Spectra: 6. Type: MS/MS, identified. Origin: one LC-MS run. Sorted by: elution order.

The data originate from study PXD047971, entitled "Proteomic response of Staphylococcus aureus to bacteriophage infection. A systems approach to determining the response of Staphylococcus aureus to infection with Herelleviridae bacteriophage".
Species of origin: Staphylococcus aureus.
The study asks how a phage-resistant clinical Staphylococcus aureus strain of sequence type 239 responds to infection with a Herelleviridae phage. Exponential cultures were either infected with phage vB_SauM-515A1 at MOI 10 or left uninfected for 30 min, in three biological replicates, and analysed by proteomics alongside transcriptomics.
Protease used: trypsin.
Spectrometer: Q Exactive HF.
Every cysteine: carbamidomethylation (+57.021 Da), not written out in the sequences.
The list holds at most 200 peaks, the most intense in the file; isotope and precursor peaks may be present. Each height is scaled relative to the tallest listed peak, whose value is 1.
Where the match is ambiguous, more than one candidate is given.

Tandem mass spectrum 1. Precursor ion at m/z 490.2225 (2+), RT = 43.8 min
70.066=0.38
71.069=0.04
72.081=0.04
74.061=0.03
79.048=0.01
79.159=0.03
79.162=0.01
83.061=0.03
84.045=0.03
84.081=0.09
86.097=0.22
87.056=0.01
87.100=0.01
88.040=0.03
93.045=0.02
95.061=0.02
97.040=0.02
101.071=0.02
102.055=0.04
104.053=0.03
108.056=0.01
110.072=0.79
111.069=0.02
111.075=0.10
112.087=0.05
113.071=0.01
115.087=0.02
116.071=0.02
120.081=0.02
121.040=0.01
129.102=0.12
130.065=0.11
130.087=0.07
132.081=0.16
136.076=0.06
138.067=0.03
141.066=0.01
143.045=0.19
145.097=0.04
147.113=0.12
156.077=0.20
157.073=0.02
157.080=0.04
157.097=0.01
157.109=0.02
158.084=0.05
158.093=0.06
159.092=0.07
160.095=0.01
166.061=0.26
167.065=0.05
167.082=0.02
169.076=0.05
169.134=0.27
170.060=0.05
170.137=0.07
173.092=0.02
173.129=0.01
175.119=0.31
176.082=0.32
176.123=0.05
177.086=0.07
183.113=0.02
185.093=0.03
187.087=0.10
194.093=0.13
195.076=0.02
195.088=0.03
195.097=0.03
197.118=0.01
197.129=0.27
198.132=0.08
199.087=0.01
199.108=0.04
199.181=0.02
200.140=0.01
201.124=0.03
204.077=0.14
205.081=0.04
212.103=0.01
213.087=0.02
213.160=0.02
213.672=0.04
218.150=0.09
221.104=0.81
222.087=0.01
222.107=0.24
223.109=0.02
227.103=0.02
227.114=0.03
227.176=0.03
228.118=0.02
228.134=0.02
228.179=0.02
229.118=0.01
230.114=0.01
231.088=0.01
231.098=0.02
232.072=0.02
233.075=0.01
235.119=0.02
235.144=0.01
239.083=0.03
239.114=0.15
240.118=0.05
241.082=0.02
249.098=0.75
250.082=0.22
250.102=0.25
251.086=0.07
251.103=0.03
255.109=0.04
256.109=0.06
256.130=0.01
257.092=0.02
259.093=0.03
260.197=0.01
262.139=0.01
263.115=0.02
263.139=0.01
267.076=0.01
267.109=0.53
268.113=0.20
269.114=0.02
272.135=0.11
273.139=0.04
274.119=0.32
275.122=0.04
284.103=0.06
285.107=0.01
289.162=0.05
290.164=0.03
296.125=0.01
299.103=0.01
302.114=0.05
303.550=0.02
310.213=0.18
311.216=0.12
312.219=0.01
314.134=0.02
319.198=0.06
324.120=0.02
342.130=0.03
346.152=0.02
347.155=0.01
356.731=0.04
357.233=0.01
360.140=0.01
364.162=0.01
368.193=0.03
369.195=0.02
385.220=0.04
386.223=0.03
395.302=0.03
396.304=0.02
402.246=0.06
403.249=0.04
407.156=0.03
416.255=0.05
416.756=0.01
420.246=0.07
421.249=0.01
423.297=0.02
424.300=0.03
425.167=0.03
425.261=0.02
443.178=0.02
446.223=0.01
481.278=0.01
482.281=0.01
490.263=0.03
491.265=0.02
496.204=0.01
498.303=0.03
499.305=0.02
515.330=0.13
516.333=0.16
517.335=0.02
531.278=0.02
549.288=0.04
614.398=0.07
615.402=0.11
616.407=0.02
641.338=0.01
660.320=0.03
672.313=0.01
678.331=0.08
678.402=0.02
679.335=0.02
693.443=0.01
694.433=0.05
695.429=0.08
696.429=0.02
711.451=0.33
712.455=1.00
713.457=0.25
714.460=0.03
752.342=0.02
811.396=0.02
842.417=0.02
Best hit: DWEETTAK
Reliability: strong
What each peak is: 147.113 is y1+, 218.150 is y2+, 319.198 is y3+, 420.246 is y4+, 549.288 is y5+, 678.331 is y6+, 302.114 is b2+, 129.102 is y1-H2O+, 130.087 is y1-NH3+, 200.140 is y2-H2O+, 201.124 is y2-NH3+, 531.278 is y5-H2O+, 660.320 is y6-H2O+, 284.103 is b2-H2O+, 88.040 is a1+, 274.119 is a2+, 74.061 is immonium T, 84.045 is immonium E-H2O, 84.081 is immonium K-NH3, 102.055 is immonium E, 159.092 is immonium W, 160.095 is immonium W M+1, 275.122 is a2+ M+1, 285.107 is b2-H2O+ M+1, 421.249 is y4+ M+1, 679.335 is y6+ M+1
Looks chimeric with: EHPVLLNR (2+), giving 175.119 is y1+, 267.109 is b2+, 289.162 is y2+, 364.162 is b3+, 402.246 is y3+, 515.330 is y4+, 614.398 is y5+, 711.451 is y6+

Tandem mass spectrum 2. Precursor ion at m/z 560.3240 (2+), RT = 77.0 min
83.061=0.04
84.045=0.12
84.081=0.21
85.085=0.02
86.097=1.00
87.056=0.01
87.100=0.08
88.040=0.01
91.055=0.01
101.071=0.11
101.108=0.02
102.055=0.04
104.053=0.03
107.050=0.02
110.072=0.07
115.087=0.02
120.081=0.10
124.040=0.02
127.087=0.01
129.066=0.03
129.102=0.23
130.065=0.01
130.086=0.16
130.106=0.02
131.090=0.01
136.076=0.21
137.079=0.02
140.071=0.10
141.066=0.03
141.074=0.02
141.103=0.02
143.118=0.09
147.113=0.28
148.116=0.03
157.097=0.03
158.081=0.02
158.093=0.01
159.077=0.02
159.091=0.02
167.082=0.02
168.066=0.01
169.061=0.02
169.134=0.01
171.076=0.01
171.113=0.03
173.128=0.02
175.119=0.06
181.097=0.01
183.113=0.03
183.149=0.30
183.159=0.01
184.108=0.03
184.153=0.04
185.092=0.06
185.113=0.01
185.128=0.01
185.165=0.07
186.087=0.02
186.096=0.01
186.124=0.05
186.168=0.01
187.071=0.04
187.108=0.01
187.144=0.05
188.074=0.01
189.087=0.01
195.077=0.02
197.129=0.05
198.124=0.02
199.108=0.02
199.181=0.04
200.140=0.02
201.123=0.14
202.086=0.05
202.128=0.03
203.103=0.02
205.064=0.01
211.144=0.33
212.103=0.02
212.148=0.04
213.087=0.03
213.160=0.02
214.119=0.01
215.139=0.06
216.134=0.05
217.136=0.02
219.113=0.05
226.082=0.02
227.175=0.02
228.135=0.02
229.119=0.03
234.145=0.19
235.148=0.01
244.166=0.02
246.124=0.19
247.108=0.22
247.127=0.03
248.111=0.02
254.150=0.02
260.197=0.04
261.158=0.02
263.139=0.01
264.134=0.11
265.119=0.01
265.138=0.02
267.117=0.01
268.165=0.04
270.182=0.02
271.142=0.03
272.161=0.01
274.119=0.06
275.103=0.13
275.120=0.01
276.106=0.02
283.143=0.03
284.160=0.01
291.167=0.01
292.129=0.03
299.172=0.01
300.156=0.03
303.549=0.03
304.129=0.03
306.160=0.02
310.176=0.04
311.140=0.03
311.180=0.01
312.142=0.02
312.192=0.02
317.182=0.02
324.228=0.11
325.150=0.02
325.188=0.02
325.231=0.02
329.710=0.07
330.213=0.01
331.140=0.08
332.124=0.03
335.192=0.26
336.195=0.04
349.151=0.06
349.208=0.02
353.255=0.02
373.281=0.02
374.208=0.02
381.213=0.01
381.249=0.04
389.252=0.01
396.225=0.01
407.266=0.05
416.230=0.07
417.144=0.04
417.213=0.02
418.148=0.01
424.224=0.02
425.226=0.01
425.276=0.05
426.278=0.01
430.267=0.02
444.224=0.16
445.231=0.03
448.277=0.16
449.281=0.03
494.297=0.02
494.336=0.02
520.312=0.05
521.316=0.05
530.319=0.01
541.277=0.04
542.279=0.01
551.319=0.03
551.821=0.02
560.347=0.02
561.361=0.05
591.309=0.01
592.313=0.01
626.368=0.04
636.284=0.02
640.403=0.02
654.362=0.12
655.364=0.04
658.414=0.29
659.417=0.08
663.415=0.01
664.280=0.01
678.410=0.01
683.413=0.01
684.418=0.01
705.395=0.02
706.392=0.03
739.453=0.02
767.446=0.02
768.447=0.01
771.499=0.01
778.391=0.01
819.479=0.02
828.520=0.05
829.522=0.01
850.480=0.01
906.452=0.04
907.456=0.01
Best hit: QYGLPIITSK
Reliability: very strong
What each peak is: 147.113 is y1+, 234.145 is y2+, 335.192 is y3+, 448.277 is y4+, 658.414 is y6+, 329.710 is y6++, 771.499 is y7+, 828.520 is y8+, 292.129 is b2+, 349.151 is b3+, 129.102 is y1-H2O+, 130.086 is y1-NH3+, 216.134 is y2-H2O+, 317.182 is y3-H2O+, 430.267 is y4-H2O+, 640.403 is y6-H2O+, 274.119 is b2-H2O+, 275.103 is b2-NH3+, 331.140 is b3-H2O+, 332.124 is b3-NH3+, 444.224 is b4-H2O+, 541.277 is b5-H2O+, 654.362 is b6-H2O+, 767.446 is b7-H2O+, 101.071 is a1+, 264.134 is a2+, 551.319 is precursor-H2O++, 143.118 is int(GL-CO), 171.076 is int(TS-H2O), 171.113 is int(GL), 183.149 is int(LP-CO), 187.144 is int(IT-CO), 189.087 is int(TS), 197.129 is int(IT-H2O), 199.181 is int(II-CO), 211.144 is int(LP), 215.139 is int(IT), 227.175 is int(II), 268.165 is int(GLP), 324.228 is int(LPI), 381.249 is int(GLPI), 425.276 is int(PIIT), 84.045 is immonium Q-NH3, 84.081 is immonium K-NH3, 86.097 is immonium L/I, 101.108 is immonium K, 136.076 is immonium Y, 85.085 is immonium K-NH3 M+1, 87.100 is immonium L/I M+1, 130.106 is y1-H2O+ M+1, 131.090 is y1-NH3+ M+1, 137.079 is immonium Y M+1, 148.116 is y1+ M+1, 184.153 is int(LP-CO) M+1, 212.148 is int(LP) M+1, 235.148 is y2+ M+1, 265.138 is a2+ M+1, 275.120 is b2-H2O+ M+1, 276.106 is b2-NH3+ M+1, 325.231 is int(LPI) M+1, 330.213 is y6++ M+1, 336.195 is y3+ M+1, 426.278 is int(PIIT) M+1, 445.231 is b4-H2O+ M+1, 449.281 is y4+ M+1, 542.279 is b5-H2O+ M+1, 551.821 is precursor-H2O++ M+1, 655.364 is b6-H2O+ M+1, 659.417 is y6+ M+1, 768.447 is b7-H2O+ M+1, 829.522 is y8+ M+1

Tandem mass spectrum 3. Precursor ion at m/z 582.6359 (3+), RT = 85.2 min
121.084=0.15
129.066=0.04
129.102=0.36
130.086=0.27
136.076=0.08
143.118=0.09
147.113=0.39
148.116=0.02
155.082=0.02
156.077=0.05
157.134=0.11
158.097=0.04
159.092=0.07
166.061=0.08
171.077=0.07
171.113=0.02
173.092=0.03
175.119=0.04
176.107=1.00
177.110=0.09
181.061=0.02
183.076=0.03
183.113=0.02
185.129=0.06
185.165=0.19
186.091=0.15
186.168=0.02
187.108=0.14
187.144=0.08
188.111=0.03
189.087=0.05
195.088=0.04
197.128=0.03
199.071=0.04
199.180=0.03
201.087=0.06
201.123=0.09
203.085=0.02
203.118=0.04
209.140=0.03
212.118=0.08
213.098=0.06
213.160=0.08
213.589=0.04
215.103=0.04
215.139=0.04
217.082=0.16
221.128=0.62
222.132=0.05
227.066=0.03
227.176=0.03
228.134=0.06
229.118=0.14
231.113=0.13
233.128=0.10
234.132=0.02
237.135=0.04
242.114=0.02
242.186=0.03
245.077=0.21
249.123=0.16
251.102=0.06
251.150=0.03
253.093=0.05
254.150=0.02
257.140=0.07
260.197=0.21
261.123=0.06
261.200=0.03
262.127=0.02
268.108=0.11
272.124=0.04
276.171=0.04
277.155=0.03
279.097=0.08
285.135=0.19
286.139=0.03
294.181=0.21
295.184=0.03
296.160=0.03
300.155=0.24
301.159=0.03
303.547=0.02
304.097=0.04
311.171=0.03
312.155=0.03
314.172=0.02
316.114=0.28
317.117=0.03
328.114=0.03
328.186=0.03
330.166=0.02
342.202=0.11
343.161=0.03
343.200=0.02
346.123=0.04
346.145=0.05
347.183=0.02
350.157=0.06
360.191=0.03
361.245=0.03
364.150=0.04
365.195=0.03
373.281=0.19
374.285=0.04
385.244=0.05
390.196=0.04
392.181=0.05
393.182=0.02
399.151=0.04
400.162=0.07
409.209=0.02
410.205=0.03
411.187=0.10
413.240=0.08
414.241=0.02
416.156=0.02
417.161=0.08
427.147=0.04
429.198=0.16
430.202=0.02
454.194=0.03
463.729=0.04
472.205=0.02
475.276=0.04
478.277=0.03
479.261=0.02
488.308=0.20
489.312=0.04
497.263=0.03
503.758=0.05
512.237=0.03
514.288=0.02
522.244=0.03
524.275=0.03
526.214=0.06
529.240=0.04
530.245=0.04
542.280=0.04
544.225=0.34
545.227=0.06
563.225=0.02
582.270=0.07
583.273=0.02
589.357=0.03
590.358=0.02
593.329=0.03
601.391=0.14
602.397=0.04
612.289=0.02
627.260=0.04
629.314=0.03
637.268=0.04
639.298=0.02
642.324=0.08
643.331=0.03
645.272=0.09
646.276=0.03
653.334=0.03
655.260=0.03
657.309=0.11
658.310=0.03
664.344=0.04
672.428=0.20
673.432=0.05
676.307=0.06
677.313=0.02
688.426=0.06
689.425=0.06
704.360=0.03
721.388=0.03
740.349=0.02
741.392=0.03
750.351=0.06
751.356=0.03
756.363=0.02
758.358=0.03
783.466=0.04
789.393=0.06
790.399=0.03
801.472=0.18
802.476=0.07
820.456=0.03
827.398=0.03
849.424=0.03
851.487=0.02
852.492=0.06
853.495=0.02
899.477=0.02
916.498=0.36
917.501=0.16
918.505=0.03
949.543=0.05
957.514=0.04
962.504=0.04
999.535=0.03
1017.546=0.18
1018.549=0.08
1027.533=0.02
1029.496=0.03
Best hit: FHDYLIHVQLADFK
Reliability: strong
What each peak is: 147.113 is y1+, 294.181 is y2+, 409.209 is y3+, 593.329 is y5+, 721.388 is y6+, 820.456 is y7+, 957.514 is y8+, 479.261 is y8++, 285.135 is b2+, 400.162 is b3+, 563.225 is b4+, 676.307 is b5+, 789.393 is b6+, 463.729 is b7++, 129.102 is y1-H2O+, 130.086 is y1-NH3+, 276.171 is y2-H2O+, 277.155 is y2-NH3+, 392.181 is y3-NH3+, 704.360 is y6-NH3+, 257.140 is a2+, 136.076 is immonium Y, 148.116 is y1+ M+1, 286.139 is b2+ M+1, 295.184 is y2+ M+1, 393.182 is y3-NH3+ M+1, 790.399 is b6+ M+1
Looks chimeric with: FTDEALDILK (2+), giving 249.123 is b2+, 260.197 is y2+, 364.150 is b3+, 373.281 is y3+, 488.308 is y4+, 601.391 is y5+, 672.428 is y6+, 677.313 is b6+, 801.472 is y7+, 916.498 is y8+, 1017.546 is y9+

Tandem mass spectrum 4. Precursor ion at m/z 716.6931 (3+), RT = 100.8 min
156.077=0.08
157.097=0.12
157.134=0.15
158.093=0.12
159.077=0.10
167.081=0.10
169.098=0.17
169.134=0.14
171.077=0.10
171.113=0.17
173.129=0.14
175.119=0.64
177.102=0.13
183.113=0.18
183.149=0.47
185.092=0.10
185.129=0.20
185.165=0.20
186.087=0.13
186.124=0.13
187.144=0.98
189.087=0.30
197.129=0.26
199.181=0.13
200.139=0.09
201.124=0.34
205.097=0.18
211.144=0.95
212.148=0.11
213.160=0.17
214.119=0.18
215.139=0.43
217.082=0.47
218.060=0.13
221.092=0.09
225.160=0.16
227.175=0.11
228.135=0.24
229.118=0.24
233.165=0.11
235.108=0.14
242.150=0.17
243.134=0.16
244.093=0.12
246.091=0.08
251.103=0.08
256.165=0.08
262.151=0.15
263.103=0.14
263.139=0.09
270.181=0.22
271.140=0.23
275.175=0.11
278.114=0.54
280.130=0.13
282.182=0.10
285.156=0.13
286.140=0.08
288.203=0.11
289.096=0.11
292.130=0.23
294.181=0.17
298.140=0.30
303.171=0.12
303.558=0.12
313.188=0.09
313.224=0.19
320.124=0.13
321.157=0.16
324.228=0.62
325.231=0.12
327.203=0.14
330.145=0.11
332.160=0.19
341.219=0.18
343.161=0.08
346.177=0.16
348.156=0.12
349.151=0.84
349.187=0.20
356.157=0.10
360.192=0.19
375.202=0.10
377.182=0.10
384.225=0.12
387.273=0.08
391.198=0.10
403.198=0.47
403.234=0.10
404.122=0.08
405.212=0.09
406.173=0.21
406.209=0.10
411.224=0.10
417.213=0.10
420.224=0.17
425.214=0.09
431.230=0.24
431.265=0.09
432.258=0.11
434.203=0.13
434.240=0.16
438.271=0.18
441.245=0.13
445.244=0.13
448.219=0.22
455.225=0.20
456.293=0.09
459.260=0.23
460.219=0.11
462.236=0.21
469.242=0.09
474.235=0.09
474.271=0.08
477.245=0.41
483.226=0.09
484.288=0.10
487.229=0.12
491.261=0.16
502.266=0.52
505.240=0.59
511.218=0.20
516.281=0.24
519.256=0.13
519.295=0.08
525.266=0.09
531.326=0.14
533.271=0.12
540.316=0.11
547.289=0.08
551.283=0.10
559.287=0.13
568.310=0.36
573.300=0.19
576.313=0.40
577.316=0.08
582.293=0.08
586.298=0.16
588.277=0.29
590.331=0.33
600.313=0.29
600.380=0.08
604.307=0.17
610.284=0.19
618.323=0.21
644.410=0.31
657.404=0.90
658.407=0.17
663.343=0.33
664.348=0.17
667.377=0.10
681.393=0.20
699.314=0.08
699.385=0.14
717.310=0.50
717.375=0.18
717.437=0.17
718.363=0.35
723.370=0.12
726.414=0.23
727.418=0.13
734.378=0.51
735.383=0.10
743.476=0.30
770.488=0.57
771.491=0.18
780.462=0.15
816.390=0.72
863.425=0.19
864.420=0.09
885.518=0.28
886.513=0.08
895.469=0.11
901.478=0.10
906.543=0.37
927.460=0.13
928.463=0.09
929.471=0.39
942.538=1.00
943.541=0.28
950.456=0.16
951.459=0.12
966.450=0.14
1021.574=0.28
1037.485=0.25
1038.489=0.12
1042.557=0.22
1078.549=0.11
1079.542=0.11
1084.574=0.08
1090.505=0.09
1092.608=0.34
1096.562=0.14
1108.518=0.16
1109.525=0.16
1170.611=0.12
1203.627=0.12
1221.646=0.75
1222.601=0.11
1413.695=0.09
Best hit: FGIPSYYVIASSEASSNLSR
Reliability: strong
What each peak is: 175.119 is y1+, 262.151 is y2+, 576.313 is y5+, 663.343 is y6+, 734.378 is y7+, 863.425 is y8+, 950.456 is y9+, 1037.485 is y10+, 1108.518 is y11+, 205.097 is b2+, 502.266 is b5+, 927.460 is b8+, 158.093 is y1-NH3+, 559.287 is y5-NH3+, 1090.505 is y11-H2O+, 177.102 is a2+, 474.271 is a5+, 577.316 is y5+ M+1, 664.348 is y6+ M+1, 735.383 is y7+ M+1, 928.463 is b8+ M+1, 951.459 is y9+ M+1, 1038.489 is y10+ M+1, 1109.525 is y11+ M+1

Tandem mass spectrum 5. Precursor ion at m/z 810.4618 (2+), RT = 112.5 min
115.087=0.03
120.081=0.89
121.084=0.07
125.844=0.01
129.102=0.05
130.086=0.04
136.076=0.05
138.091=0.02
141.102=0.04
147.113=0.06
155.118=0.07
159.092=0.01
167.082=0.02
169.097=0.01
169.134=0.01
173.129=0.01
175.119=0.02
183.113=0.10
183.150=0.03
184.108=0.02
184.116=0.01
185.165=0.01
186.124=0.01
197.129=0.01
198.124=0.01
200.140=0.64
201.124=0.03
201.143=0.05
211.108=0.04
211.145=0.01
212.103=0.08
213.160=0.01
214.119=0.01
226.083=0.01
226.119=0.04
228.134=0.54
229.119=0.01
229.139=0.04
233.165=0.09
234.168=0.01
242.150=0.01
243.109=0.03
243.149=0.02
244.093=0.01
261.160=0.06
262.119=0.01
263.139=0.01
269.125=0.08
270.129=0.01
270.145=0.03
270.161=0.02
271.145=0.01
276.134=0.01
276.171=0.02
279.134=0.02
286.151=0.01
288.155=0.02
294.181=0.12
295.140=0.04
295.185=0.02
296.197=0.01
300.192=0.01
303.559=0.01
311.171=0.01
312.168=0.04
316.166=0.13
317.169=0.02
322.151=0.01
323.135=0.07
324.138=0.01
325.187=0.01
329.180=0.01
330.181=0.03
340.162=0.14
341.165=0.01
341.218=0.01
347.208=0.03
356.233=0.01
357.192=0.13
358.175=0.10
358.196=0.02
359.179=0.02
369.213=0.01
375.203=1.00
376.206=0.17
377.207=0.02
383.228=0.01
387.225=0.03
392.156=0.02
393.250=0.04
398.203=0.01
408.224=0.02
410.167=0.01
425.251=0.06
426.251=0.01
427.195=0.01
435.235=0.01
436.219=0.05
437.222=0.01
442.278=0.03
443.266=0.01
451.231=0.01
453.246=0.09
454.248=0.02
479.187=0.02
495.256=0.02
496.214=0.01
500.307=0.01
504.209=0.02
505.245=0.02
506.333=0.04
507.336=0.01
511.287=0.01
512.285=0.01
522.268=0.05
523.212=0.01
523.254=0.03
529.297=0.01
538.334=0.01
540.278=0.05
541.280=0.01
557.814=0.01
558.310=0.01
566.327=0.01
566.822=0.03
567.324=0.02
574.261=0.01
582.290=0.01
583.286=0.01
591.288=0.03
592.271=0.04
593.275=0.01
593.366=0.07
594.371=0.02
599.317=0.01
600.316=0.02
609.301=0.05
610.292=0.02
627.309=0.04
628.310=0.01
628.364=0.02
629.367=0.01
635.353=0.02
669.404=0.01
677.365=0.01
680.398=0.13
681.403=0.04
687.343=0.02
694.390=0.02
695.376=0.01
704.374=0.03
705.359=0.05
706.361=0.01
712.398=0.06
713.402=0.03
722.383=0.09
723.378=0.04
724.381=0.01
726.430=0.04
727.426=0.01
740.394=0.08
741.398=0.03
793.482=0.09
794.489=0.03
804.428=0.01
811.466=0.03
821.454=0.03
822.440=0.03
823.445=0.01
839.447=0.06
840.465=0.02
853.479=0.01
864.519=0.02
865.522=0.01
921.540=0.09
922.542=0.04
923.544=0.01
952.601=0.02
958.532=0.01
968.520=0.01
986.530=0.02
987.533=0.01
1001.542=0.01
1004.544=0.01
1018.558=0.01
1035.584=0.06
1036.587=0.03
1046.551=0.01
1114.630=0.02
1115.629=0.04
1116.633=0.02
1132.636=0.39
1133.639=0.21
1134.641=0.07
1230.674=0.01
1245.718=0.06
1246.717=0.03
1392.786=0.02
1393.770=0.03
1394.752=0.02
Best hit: NLFLPNGALSSLVFK
Reliability: very strong
What each peak is: 147.113 is y1+, 294.181 is y2+, 393.250 is y3+, 506.333 is y4+, 593.366 is y5+, 680.398 is y6+, 793.482 is y7+, 864.519 is y8+, 921.540 is y9+, 1035.584 is y10+, 1132.636 is y11+, 566.822 is y11++, 1245.718 is y12+, 1392.786 is y13+, 228.134 is b2+, 375.203 is b3+, 129.102 is y1-H2O+, 130.086 is y1-NH3+, 276.171 is y2-H2O+, 1018.558 is y10-NH3+, 1114.630 is y11-H2O+, 557.814 is y11-H2O++, 211.108 is b2-NH3+, 357.192 is b3-H2O+, 358.175 is b3-NH3+, 200.140 is a2+, 347.208 is a3+, 173.129 is int(LS-CO), 183.113 is int(LS-H2O), 183.150 is int(LP-CO), 184.108 is int(PN-CO), 185.165 is int(LV-CO), 201.124 is int(LS), 211.145 is int(LP), 212.103 is int(PN), 213.160 is int(LV), 233.165 is int(LF-CO), 242.150 is int(GAL), 243.109 is int(NGA), 261.160 is int(LF), 269.125 is int(PNG), 270.145 is int(LSS-H2O), 288.155 is int(LSS), 300.192 is int(SLV), 325.187 is int(LPN), 329.180 is int(GALS), 340.162 is int(PNGA), 387.225 is int(SSLV), 453.246 is int(PNGAL), 540.278 is int(PNGALS), 120.081 is immonium F, 121.084 is immonium F M+1, 184.116 is int(LS-H2O) M+1, 201.143 is a2+ M+1, 229.139 is b2+ M+1, 234.168 is int(LF-CO) M+1, 270.129 is int(PNG) M+1, 295.185 is y2+ M+1, 341.165 is int(PNGA) M+1, 358.196 is b3-H2O+ M+1, 359.179 is b3-NH3+ M+1, 376.206 is b3+ M+1, 377.207 is b3+ M+2, 454.248 is int(PNGAL) M+1, 507.336 is y4+ M+1, 541.280 is int(PNGALS) M+1, 567.324 is y11++ M+1, 594.371 is y5+ M+1, 681.403 is y6+ M+1, 794.489 is y7+ M+1, 865.522 is y8+ M+1, 922.542 is y9+ M+1, 923.544 is y9+ M+2, 1036.587 is y10+ M+1, 1133.639 is y11+ M+1, 1134.641 is y11+ M+2, 1246.717 is y12+ M+1

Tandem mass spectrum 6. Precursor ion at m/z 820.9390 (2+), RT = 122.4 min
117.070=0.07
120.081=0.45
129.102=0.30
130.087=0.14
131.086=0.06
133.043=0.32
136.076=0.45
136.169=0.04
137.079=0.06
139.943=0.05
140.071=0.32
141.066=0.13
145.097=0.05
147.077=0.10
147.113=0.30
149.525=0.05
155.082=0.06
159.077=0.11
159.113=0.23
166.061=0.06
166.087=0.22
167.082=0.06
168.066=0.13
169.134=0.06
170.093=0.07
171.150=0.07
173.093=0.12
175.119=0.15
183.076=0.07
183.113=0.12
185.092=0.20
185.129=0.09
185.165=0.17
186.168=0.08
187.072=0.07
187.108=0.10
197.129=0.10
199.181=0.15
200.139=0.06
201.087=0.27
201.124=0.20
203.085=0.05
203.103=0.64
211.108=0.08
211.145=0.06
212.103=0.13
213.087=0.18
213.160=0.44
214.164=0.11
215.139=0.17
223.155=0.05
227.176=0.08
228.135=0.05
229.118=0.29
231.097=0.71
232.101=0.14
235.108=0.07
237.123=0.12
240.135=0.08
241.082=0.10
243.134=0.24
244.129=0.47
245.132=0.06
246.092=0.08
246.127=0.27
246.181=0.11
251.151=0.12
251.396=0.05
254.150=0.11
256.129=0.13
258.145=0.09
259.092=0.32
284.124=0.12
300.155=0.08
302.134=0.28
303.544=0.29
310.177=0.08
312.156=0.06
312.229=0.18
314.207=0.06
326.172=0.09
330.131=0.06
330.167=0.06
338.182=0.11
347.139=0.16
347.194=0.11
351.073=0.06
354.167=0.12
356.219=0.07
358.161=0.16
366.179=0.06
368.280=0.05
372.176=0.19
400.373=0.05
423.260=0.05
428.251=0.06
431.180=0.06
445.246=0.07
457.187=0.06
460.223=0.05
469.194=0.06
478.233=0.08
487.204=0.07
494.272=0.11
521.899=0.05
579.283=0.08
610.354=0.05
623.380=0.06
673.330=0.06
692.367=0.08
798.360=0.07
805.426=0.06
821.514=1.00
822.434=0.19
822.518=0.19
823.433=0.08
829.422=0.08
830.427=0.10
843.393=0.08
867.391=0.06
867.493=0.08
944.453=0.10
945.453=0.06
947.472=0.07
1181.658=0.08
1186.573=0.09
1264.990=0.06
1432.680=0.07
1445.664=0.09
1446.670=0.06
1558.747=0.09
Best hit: SVCINSILMSLLYK
Reliability: strong
What each peak is: 147.113 is y1+, 310.177 is y2+, 423.260 is y3+, 623.380 is y5+, 867.493 is y7+, 1181.658 is y10+, 187.108 is b2+, 347.139 is b3+, 460.223 is b4+, 129.102 is y1-H2O+, 130.087 is y1-NH3+, 159.113 is a2+, 133.043 is immonium C(cam), 136.076 is immonium Y, 137.079 is immonium Y M+1
Looks chimeric with: TEAEVEELLEELEDHLTMAEK (3+), giving 231.097 is b2+, 302.134 is b3+, 347.194 is y3+, 431.180 is b4+, 478.233 is y4+, 579.283 is y5+, 692.367 is y6+, 829.422 is y7+, 944.453 is y8+, 1186.573 is y10+